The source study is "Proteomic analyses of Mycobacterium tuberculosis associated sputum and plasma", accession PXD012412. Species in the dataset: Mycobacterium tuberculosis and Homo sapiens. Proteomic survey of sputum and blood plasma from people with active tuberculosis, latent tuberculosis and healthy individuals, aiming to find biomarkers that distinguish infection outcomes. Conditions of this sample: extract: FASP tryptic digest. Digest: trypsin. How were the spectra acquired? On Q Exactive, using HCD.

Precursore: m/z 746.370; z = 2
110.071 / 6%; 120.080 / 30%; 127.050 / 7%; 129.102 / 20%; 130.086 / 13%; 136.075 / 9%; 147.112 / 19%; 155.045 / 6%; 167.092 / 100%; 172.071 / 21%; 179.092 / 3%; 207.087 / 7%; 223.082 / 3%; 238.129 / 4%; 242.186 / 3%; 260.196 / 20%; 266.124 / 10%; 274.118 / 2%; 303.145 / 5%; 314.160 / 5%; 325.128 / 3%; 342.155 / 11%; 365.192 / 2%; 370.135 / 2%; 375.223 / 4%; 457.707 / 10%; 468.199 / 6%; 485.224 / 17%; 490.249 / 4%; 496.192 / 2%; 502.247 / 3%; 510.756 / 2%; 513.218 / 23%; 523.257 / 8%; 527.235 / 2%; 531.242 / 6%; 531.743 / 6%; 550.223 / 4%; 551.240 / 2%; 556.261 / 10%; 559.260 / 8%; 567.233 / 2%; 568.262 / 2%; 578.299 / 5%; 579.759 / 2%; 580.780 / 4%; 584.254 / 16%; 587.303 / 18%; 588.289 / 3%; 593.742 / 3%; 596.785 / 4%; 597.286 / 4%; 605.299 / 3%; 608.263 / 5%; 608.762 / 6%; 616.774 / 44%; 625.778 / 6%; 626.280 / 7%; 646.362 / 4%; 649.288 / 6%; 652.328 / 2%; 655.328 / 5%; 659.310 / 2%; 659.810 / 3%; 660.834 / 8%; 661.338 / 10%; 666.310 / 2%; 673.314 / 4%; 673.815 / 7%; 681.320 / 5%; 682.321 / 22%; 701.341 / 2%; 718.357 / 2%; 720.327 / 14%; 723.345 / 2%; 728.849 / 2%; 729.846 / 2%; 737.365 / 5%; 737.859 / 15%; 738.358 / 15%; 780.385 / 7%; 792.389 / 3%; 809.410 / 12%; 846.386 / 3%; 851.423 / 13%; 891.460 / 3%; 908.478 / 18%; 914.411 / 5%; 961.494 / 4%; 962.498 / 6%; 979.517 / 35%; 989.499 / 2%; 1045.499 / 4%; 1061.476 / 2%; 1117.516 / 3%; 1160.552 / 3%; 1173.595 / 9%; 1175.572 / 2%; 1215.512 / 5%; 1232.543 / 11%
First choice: GNFH(+57.02)AVYRDDLK
Confidence in the match: 90%
Mods: carbamidomethylation on H4
Chemical formula: C66H98N20O20
Calculated mass: 1490.7266 Da
Bond coverage: 10 of 11
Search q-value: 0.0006
Protein: Protein S100-A8 (S100A8, P05109)
Position in protein: 24-35
Protein's organism: Homo sapiens
Stretches of unproven order: G1-N2
Peak labels:
147.112 y1
260.196 y2
375.223 y3
490.249 y4
809.410 y6
908.478 y7
979.517 y8
1173.595 y9
587.303 y9^2
660.834 y10^2
172.071 b2
513.218 b4
584.254 b5
846.386 b7
1117.516 b9
559.260 b9^2
1232.543 b10
616.774 b10^2
673.314 b11^2
129.102 y1-H2O
130.086 y1-NH3
242.186 y2-H2O
792.389 y6-NH3
891.460 y7-NH3
962.498 y8-NH3
578.299 y9-H2O^2
652.328 y10-NH3^2
155.045 b2-NH3
496.192 b4-NH3
567.233 b5-NH3
1215.512 b10-NH3
608.263 b10-NH3^2
485.224 a4
556.261 a5
737.365 parent-H2O^2
737.859 parent-NH3^2
238.129 int(H(+57.02)A-CO)
266.124 int(H(+57.02)A)
314.160 int(FH(+57.02)-CO)
342.155 int(FH(+57.02))
365.192 int(H(+57.02)AV)
527.235 int(NFH(+57.02)A)
550.223 int(YRDD)
110.071 immonium H
120.080 immonium F
136.075 immonium Y
608.762 b10-NH3^2 13C
661.338 y10^2 13C
738.358 parent-NH3^2 13C